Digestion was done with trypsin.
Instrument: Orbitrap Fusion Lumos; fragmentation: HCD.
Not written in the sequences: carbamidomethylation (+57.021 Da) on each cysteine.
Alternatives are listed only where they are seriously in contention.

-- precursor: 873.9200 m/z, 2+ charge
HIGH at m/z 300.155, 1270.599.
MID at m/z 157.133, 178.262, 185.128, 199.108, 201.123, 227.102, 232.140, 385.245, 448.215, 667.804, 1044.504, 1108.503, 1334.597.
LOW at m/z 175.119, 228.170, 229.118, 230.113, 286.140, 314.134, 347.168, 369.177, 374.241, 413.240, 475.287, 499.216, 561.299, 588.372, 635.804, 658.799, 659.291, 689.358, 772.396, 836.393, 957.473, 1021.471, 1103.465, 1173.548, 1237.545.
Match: LADLPESGQM[+15.9949]QLTDGR
How sure: secure
Modified residues: oxidation on M10
Molecular formula: C71H119N21O28S
Precursor error: +0.0 ppm
Bond coverage: 13 of 15
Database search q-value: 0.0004
Precursor neutral mass: 1745.825 Da
Peak identities: 300.155 is b3 | 1270.599 is y12-64 | 232.140 is y2 | 1334.597 is y12 | 667.804 is y12(2+) | 185.128 is b2 | 1108.503 is y10 | 1044.504 is y10-64 | 385.245 is a4 | 227.102 is int(PE) | 199.108 is int(PE-28) | 157.133 is a2 | 201.123 is int(DL-28) | 448.215 is y4 | 1021.471 is y9 | 957.473 is y9-64 | 347.168 is y3 | 635.804 is y12-64(2+) | 1173.548 is y11-64 | 175.119 is y1 | 689.358 is y6 | 561.299 is y5 | 1237.545 is y11 | 314.134 is int(PES) | 836.393 is y7 | 772.396 is y7-64 | 658.799 is y12-18(2+) | 413.240 is b4 | 229.118 is int(DL) | 659.291 is y12-17(2+) | 499.216 is int(PESGQ)